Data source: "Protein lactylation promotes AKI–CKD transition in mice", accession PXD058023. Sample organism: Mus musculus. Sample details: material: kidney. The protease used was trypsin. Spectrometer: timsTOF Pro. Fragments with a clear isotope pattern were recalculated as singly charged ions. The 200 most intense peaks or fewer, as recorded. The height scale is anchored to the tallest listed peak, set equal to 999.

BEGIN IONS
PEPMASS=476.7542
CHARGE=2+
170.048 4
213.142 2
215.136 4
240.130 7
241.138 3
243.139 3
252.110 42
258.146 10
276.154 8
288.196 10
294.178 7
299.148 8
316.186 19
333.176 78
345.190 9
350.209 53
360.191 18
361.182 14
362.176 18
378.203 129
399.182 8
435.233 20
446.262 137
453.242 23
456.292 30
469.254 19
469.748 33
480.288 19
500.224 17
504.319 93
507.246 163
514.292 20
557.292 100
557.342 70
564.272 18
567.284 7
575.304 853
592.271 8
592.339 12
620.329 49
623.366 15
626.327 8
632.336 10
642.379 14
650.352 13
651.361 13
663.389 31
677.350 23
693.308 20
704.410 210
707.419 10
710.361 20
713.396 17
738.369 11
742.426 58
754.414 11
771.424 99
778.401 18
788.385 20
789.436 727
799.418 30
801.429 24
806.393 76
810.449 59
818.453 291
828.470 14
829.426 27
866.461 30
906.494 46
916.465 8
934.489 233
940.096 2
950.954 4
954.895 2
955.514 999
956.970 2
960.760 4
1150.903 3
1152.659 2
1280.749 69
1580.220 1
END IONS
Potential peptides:
* YK[hydroxyisobutyryl]ELGEK (prob. 90%)
Mods: hydroxyisobutyrylation on K2; Error: +2.7 ppm; Intensity explained: 47%; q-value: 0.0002; Protein: Protein disulfide-isomerase A3 (Pdia3, P27773); Location: 416-422; Taxon: Mus musculus; Precursor neutral mass: 951.494 Da; Order not shown by the fragments: none
Annotation:
575.30 y5
789.44 y6
507.25 b3
446.26 y4
378.20 b2
557.29 y5-H2O
771.42 y6-H2O
333.18 y3
806.39 b6
350.21 a2
620.33 b4
677.35 b5
788.39 b6-H2O
778.40 a6
360.19 b2-H2O
258.15 y2-H2O
276.15 y2